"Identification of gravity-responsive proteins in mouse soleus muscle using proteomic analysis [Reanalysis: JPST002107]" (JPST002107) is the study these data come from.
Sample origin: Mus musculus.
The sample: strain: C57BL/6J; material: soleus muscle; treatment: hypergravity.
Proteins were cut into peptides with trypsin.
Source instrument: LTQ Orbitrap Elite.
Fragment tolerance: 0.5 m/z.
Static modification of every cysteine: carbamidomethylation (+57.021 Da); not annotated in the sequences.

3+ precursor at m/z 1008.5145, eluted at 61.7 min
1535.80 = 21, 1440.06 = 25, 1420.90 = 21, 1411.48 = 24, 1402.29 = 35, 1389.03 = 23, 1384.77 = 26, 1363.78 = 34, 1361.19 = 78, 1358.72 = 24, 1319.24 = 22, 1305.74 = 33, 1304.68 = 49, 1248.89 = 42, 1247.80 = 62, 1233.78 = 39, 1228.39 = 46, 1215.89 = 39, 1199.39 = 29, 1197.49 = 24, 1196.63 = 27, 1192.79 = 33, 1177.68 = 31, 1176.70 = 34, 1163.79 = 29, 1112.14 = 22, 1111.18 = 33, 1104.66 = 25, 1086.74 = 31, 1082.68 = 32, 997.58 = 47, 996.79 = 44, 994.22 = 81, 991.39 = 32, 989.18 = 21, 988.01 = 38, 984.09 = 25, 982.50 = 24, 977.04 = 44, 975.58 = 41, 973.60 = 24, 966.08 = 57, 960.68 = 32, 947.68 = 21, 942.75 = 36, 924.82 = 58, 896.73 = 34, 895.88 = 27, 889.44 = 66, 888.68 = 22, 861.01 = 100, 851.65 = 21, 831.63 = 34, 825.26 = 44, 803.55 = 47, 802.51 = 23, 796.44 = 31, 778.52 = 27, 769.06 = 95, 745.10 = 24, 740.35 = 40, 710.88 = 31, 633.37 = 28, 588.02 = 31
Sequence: unknown
Precursor neutral mass: 3022.522 Da